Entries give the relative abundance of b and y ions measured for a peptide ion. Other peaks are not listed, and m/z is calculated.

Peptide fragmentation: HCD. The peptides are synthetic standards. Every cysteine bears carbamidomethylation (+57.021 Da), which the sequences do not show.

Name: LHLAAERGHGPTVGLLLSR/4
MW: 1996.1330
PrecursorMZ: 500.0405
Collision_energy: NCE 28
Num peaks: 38
175.119 8 y1
188.121 3 y3(2+)
244.663 16 y4(2+)
251.150 32 b2
262.151 30 y2
301.205 3 y5(2+)
329.716 2 y6(2+)
348.190 4 b10(3+)
364.234 11 b3
375.235 94 y3
379.250 2 y7(2+)
380.540 2 b11(3+)
414.223 27 b12(3+)
435.271 2 b4
447.246 7 b13(3+)
466.253 37 b14(3+)
478.300 2 y9(2+)
488.319 100 y4
493.270 8 b9(2+)
503.948 6 b15(3+)
521.781 24 b10(2+)
541.642 3 b16(3+)
545.309 4 y16(3+)
570.307 4 b11(2+)
583.004 19 y17(3+)
601.403 20 y5
620.831 36 b12(2+)
628.690 8 y18(3+)
635.351 6 b6
658.425 79 y6
670.365 12 b13(2+)
698.876 86 b14(2+)
746.423 5 y14(2+)
755.418 38 b15(2+)
757.493 10 y7
811.960 6 b16(2+)
858.541 3 y8
985.533 2 b9

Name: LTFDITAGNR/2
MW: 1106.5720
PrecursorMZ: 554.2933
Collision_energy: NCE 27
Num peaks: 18
175.119 2 y1
215.139 55 b2
289.162 2 y2
316.180 3 y6(2+)
346.183 20 y3
362.207 1 b3
417.220 28 y4
447.227 17 y8(2+)
477.234 30 b4
497.751 6 y9(2+)
518.268 96 y5
590.318 7 b5
631.352 40 y6
691.366 2 b6
746.379 58 y7
762.403 1 b7
893.448 100 y8
994.495 19 y9

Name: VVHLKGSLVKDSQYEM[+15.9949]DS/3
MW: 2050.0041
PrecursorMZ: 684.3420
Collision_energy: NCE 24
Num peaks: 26
106.050 13 y1
199.144 10 b2
221.077 52 y2
336.203 18 b3
368.112 43 y3
417.763 6 b8(2+)
449.287 11 b4
467.298 8 b9(2+)
497.155 13 y4
531.345 14 b10(2+)
577.382 6 b5
588.859 10 b11(2+)
632.375 10 b12(2+)
660.218 16 y5
696.404 49 b13(2+)
721.436 2 b7
777.936 62 b14(2+)
842.457 100 b15(2+)
858.411 6 y15(2+)
915.975 76 b16(2+)
926.941 18 y16(2+)
933.588 18 b9
973.488 26 b17(2+)
990.336 2 y8
1118.431 7 y9
1217.499 3 y10

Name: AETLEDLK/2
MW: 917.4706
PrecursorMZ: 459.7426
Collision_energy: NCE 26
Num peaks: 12
147.113 8 y1
201.087 42 b2
260.197 31 y2
302.135 7 b3
309.179 1 y5(2+)
359.703 4 y6(2+)
375.224 9 y3
415.219 2 b4
504.266 21 y4
617.350 21 y5
718.398 100 y6
847.441 6 y7

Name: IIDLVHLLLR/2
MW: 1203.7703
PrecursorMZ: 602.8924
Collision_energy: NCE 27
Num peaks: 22
175.119 13 y1
227.175 37 b2
288.203 10 y2
326.219 9 y5(2+)
342.202 63 b3
375.753 5 y6(2+)
401.287 16 y3
432.295 19 y7(2+)
455.286 29 b4
489.808 82 y8(2+)
514.371 25 y4
546.350 56 y9(2+)
554.355 12 b5
651.430 100 y5
691.414 12 b6
750.498 47 y6
804.498 9 b7
863.583 15 y7
917.582 6 b8
978.609 85 y8
1030.666 4 b9
1091.693 5 y9

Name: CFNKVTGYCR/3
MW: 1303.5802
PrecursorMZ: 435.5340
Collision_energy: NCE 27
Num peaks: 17
175.119 24 y1
249.610 6 y3(2+)
278.121 8 y4(2+)
308.106 10 b2
328.645 9 y5(2+)
335.150 22 y2
375.684 7 b6(2+)
422.149 10 b3
442.226 10 y7(2+)
498.213 23 y3
499.248 16 y8(2+)
550.244 12 b4
555.234 100 y4
572.782 17 y9(2+)
649.313 10 b5
656.282 92 y5
755.350 25 y6